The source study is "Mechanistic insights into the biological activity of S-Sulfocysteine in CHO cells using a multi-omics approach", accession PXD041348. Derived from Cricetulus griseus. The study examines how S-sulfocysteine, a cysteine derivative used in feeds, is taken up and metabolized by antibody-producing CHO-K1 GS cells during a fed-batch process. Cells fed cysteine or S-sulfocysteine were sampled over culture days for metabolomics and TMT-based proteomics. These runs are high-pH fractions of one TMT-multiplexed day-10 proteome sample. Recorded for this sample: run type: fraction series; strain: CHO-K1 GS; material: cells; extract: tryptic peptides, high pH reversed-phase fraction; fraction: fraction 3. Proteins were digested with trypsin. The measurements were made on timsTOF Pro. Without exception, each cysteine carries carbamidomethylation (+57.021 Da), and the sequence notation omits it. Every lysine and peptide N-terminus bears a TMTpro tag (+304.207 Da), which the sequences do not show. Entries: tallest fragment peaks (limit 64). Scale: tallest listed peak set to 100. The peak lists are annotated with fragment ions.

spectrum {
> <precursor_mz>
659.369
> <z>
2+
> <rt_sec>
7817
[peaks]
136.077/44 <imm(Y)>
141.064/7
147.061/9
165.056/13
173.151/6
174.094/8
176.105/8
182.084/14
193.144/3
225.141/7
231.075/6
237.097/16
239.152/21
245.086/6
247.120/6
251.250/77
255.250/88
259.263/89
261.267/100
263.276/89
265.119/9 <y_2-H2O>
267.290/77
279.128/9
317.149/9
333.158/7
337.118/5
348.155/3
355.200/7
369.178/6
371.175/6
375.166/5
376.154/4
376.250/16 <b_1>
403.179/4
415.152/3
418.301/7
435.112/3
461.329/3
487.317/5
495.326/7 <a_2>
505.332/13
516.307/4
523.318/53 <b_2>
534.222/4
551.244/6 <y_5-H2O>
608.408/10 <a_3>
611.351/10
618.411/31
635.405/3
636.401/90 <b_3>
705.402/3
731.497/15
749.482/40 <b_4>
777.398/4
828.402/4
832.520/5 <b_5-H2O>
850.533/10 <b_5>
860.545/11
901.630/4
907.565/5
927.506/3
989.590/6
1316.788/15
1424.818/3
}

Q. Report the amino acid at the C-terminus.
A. Y = tyrosine.

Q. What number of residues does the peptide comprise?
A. 9 residues in total.

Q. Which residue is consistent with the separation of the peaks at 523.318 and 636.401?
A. The interval measures 113.083 and matches leucine or isoleucine (L/I), residue mass 113.084.

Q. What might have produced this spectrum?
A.
1. AFIITGQTY, probability 0.99

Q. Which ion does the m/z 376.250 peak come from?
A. Ion: b_1. m/z: 376.250. Corresponds to the first residue (A), charge 1+.

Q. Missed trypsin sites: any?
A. No site was missed.

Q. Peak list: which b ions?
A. b1, b2, b3, b4 and b5.

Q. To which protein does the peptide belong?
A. Adenylosuccinate lyase (ADSL, D0UZH8), residues 235 to 243; it is shared, with other genes numbering 4.